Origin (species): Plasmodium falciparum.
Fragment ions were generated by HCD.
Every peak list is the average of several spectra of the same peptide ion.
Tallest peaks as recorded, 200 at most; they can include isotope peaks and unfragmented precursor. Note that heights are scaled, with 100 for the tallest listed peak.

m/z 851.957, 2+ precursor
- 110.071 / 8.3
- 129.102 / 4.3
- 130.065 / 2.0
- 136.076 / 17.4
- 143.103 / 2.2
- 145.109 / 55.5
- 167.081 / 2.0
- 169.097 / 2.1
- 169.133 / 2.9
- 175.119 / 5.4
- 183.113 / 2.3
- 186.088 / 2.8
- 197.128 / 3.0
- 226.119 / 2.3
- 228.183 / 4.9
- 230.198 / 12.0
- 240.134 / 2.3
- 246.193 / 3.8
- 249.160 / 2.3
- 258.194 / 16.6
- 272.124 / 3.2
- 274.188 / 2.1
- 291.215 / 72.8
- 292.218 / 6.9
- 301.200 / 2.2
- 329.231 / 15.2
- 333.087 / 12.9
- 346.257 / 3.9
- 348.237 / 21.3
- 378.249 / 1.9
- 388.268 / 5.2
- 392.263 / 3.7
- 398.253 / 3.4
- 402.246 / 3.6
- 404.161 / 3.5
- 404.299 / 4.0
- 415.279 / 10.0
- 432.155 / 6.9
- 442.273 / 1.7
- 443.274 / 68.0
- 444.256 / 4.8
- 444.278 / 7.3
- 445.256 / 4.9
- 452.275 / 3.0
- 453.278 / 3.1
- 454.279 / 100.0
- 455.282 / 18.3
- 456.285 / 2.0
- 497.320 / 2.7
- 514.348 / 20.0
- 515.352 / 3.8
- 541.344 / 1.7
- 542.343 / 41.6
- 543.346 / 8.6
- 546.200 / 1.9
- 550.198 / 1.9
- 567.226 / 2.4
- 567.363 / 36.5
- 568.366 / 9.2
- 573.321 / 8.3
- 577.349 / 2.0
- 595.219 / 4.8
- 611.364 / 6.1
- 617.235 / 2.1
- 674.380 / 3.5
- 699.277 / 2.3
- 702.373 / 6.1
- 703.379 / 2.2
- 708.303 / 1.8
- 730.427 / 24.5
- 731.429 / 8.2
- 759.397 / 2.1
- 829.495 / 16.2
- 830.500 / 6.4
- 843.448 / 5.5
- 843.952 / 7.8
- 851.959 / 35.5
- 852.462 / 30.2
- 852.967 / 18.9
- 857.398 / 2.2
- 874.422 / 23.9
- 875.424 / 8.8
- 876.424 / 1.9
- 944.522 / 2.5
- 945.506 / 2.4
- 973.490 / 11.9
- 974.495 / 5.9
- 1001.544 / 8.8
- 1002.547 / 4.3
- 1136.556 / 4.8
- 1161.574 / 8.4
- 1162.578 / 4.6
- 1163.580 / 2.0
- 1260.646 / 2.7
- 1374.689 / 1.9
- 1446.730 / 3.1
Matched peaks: y1 at 291.22 | y2 at 454.28 | y3 at 567.36 | y4 at 730.43 | y5 at 829.50 | y6 at 944.52 | y7 at 1001.54 | y8 at 1161.57 | y9 at 1260.65 | y10 at 1374.69 | b1 at 258.19 | b2 at 329.23 | b3 at 443.27 | b4 at 542.34 | b5 at 702.37 | b6 at 759.40 | b7 at 874.42 | b8 at 973.49 | b9 at 1136.56 | y1-NH3 at 274.19 | b7-NH3 at 857.40 | a1 at 230.20 | a3 at 415.28 | a4 at 514.35 | a5 at 674.38 | a8 at 945.51 | prec-NH3 2+ at 843.45 | prec 2+ at 851.96 | int AN at 186.09 | int GDV at 272.12 | int C[Carbamidomethyl]GD at 333.09 | int VC[Carbamidomethyl]GD at 432.16 | Y immonium at 136.08 | tag ion at 145.11 | y1 M+1 at 292.22 | b3 M+1 at 444.28 | y2 M+1 at 455.28 | y2 M+2 at 456.29 | a4 M+1 at 515.35 | b4 M+1 at 543.35 | y3 M+1 at 568.37 | b5 M+1 at 703.38 | y4 M+1 at 731.43 | y5 M+1 at 830.50 | prec-NH3 2+ M+1 at 843.95 | prec 2+ M+1 at 852.46 | prec 2+ M+2 at 852.97 | b7 M+1 at 875.42 | b7 M+2 at 876.42 | b8 M+1 at 974.50 | y7 M+1 at 1002.55 | y8 M+1 at 1162.58 | y8 M+2 at 1163.58
Putative peptide: [iTRAQ4plex]-IANVC[Carbamidomethyl]GDVYIYK[iTRAQ4plex]
Confidence: firm
Explained intensity: 83% | Cleavages seen: 11 of 11 | Protein match: V-type proton ATPase catalytic subunit A (vapA, Q76NM6) | Position in protein: 102-113